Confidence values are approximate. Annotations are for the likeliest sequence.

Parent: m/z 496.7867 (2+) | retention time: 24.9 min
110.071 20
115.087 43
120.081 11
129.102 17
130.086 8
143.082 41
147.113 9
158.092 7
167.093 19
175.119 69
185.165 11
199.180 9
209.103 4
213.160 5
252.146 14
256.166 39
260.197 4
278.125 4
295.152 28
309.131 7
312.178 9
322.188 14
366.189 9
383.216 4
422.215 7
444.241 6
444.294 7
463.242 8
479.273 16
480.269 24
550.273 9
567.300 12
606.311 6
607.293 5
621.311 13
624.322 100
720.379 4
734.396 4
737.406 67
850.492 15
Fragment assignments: 175.12 y1 +R, 312.18 y2 +H, 383.22 y3 +A, 480.27 y4 +P, 567.30 y5 +S, 624.32 y6 +G, 737.41 y7 +L, 850.49 y8 +I, 143.08 b1 +[Carbamyl]-V, 256.17 b2 +I, 158.09 y1-NH3, 295.15 y2-NH3, 366.19 y3-NH3, 463.24 y4-NH3, 550.27 y5-NH3, 606.31 y6-H2O, 607.29 y6-NH3, 720.38 y7-NH3, 115.09 a1, 209.10 internal AH, 110.07 Imm-H
Putative peptide: [Carbamyl]-VILGSPAHR
Conf.: 99%
PTMs: carbamylation on the N-terminus | Molecular formula: C43H73N15O12 | Calculated mass: 991.5563 Da | Share of listed intensity explained: 74% | Cleavages seen: 8 of 8 | Protein: Serine protease HTRA2, mitochondrial (HTRA2, O43464) | Observed mass: 991.559 Da | Residues whose order the peaks leave open: none

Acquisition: The origin of the sample is Homo sapiens. Recorded for this sample: clinical group: histologically normal; time: adult; material: CD4+ T cells; extract: basic reversed-phase peptide fractionation; method: basic reversed-phase fractionation, LTQ Orbitrap Velos; fraction: 12. Digestion enzyme: trypsin. Peptide fragmentation: HCD.